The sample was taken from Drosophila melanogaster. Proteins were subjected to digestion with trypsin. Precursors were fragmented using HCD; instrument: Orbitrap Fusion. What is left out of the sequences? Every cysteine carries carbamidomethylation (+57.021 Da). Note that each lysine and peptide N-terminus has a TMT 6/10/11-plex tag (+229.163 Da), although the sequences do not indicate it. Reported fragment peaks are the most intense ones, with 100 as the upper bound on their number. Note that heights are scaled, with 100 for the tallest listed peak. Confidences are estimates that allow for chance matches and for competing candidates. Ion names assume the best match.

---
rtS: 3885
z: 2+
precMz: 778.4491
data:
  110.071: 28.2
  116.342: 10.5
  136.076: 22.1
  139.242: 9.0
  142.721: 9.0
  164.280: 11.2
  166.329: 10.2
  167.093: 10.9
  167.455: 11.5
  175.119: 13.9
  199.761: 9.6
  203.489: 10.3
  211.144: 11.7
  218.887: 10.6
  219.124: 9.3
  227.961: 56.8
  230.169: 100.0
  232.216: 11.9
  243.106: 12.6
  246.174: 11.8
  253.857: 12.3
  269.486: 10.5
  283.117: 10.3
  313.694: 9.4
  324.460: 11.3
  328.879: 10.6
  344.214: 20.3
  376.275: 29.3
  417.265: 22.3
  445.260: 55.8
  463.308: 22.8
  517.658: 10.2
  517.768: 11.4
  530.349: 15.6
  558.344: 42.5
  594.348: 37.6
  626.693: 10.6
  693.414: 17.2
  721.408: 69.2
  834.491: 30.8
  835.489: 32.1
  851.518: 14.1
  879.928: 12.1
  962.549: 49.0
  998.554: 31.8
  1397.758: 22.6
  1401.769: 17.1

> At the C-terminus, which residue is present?
Lysine [K].

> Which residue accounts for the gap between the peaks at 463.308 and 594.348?
For a gap of 131.040, the match is methionine (M), with residue mass 131.040.

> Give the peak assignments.
376.275  y(1) +K
463.308  y(2) +S
594.348  y(3) +M
835.489  y(5) +LQ
998.554  y(6) +Y
344.214  b(1) +N
445.260  b(2) +T
558.344  b(3) +L
721.408  b(4) +Y
834.491  b(5) +L
962.549  b(6) +Q
417.265  a(2)
530.349  a(3)
693.414  a(4)
136.076  immonium Y
230.169  cleaved tag

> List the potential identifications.
- NTLYLQMSK (prob. 99%)